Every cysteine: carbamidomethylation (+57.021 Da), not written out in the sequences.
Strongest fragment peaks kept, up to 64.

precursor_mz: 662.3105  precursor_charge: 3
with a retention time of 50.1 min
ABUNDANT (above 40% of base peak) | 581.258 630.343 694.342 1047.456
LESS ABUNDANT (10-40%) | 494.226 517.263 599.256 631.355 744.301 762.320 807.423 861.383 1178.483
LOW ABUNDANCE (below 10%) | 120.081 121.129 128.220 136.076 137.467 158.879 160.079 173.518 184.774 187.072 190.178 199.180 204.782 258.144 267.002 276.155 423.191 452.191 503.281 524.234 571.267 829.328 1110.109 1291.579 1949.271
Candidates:
1. ENAHFYVADMIISAM(+15.99)EK, 0.99
Mods: oxidation on M15; Formula: C87H133N21O28S2; Theoretical neutral mass: 1983.9070 Da; Share of listed intensity explained: 85%; Backbone bonds with an ion: 11 of 16; Species: Homo sapiens; Observed mass: 1983.910 Da
Fragment ions:
694.342: y(6)
581.258: y(5)
1047.456: b(9)
630.343: y(6)-CH4SO
517.263: y(5)-CH4SO
1178.483: b(10)
807.423: y(7)
762.320: b(6)
861.383: b(7)
494.226: y(4)
744.301: b(6)-H2O
599.256: b(5)
452.191: b(4)
1291.579: b(11)
524.234: b(9)^2+
423.191: y(3)
258.144: y(2)-H2O
276.155: y(2)
120.081: imm F
187.072: AD internal
136.076: imm Y

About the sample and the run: Species: Homo sapiens. The digest was prepared with trypsin. Fragmented using HCD.